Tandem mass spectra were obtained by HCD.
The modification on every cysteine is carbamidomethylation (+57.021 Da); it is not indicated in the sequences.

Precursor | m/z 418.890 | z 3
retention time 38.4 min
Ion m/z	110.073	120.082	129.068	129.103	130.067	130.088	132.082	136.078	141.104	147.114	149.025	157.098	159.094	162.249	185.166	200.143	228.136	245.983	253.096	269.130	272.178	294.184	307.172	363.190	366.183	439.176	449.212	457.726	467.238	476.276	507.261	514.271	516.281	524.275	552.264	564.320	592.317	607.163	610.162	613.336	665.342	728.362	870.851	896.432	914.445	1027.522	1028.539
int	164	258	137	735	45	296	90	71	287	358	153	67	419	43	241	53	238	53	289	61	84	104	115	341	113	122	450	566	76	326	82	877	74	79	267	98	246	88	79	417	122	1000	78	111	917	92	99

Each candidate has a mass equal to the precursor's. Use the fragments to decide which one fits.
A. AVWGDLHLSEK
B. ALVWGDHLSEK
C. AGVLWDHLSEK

AGVLWDHLSEK, candidate C.

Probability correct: 99%
Fragment ions: y6 at 728.362, y7 at 914.445, y8++ at 514.271, y1-H2O at 129.103, y7++ at 457.726, y7-NH3++ at 449.212, imm W at 159.094, y5 at 613.336, y1 at 147.114, y3 at 363.190, y4 at 476.276, y1-NH3 at 130.088, int DH at 253.096, int LWDH at 552.264, y10++ at 592.317, b3 at 228.136, imm H at 110.073, b2 at 129.068, int WDH at 439.176, y5++ at 307.172, int DHL at 366.183, y7-H2O at 896.432, y8 at 1027.522, int GV at 157.098, a3 at 200.143, y2-NH3++ at 130.067